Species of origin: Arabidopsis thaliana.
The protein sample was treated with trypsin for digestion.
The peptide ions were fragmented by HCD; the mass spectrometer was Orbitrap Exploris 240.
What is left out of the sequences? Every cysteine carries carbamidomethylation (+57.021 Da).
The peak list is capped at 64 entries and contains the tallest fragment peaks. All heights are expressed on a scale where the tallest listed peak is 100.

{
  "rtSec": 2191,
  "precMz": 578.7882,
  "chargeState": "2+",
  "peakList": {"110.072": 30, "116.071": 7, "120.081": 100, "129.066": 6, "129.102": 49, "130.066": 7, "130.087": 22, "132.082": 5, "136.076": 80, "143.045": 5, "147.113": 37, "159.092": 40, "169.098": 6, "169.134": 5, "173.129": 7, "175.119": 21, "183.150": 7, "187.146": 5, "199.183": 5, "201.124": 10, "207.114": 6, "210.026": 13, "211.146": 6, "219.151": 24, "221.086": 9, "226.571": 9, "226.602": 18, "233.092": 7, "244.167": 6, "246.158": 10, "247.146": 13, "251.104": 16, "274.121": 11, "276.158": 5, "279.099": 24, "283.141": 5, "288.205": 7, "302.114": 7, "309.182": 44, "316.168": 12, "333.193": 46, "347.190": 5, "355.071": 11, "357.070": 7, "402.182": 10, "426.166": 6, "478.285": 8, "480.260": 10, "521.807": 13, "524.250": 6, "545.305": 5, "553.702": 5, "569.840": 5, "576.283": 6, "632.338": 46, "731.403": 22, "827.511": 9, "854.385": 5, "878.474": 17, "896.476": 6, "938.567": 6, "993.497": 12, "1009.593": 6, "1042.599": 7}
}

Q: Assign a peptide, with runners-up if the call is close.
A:
  YDFVSQEIR 0.99

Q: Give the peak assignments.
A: imm. F 120.081, imm. Y 136.076, y1 175.119, a2 251.104, b2 279.099, y2 288.205, b3 426.166, y4 545.305, y5 632.338, y6 731.403, y7 878.474, y8 993.497

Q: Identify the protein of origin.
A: Photosystem II D2 protein (psbD, P56761), residues 297 to 305.

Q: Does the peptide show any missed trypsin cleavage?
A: None present.